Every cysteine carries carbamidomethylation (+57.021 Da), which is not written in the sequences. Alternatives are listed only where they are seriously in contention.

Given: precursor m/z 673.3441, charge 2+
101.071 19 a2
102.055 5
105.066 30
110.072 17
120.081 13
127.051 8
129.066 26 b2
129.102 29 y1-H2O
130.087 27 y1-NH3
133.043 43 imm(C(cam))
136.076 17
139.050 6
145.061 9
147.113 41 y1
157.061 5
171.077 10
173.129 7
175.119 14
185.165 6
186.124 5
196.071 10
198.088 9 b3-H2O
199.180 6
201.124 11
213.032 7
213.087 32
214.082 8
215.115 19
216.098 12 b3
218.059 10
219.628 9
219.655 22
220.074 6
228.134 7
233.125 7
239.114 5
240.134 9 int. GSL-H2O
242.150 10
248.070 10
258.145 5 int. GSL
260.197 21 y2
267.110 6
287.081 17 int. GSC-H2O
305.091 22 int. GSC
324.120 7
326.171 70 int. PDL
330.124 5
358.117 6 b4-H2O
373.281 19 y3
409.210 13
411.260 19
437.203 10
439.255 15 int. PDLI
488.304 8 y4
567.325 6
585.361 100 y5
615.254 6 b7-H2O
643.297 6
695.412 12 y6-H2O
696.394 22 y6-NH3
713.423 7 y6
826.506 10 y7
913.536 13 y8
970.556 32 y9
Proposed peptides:
  AGSCGSLQPDLIK	almost certain
Chemical formula: C56H96N16O20S; Theoretical neutral mass: 1344.6708 Da; Error: +2.2 ppm; Intensity explained: 60%; Backbone bonds with an ion: 11 of 12; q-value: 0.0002; Source protein: Purine nucleoside phosphorylase (PNP, Q8I3X4); Protein positions: 89-101

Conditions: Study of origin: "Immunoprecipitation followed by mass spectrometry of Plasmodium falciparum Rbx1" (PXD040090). Species: Plasmodium falciparum 3D7. Sample details: genotype: episomal PfRbx1-myc expression; treatment: Myc-Trap immunoprecipitation; extract: anti-Myc immunoprecipitate eluate. The peptides come from proteins digested with trypsin. Mass spectrometer: Q Exactive HF. Fragmentation method: HCD.